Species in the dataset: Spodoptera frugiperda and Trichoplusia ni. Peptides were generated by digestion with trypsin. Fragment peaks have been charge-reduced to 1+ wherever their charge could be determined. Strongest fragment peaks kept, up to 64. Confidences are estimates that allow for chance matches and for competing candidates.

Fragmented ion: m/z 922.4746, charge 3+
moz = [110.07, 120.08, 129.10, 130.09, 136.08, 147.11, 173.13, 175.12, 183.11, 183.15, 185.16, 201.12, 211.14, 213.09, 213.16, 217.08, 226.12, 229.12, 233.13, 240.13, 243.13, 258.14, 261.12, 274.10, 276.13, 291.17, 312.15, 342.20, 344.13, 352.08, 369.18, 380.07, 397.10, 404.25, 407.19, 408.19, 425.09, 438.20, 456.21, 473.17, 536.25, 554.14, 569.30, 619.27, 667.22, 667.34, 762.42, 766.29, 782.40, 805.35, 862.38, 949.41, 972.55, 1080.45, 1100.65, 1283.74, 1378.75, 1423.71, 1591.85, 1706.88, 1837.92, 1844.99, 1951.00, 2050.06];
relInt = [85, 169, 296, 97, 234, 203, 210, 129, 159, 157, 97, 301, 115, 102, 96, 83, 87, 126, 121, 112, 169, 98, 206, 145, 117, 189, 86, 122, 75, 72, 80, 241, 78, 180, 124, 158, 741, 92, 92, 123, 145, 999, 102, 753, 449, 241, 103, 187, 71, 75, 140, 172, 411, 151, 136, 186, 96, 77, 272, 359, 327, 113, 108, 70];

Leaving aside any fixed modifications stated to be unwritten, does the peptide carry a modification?
Yes (deamidation on N11).

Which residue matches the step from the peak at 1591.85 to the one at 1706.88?
The observed gap, 115.03, agrees with the residue mass of asparagine (N) with deamidation, 115.03.

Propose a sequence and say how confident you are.
LSEGSLEVIMN[+0.9840]GGVYDKPIMQVLGSK [0.98]

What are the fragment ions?
y1	147.11
y3	291.17
y4	404.25
y7	762.42
y9	972.55
y10	1100.65
y15	1591.85
y16	1706.88
y17	1837.92
y18	1951.00
y19	2050.06
b2	201.12
y1-18	129.10
y1-17	130.09
b2-18	183.11
b3-18	312.15
b4-18	369.18
b5-18	456.21
a2	173.13
int GSL-18	240.13
int GSL	258.14
int SEG	274.10
int LEV	342.20
immonium Y	136.08

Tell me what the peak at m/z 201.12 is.
For m/z 201.12, the assignment is b2: the first 2 residues (LS), charge 1+.

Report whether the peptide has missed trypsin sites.
Zero.

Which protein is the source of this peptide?
Replication protein A subunit (SFRICE_006183, A0A2H1WY01, Spodoptera frugiperda), residues 5 to 30.

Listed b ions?
b2.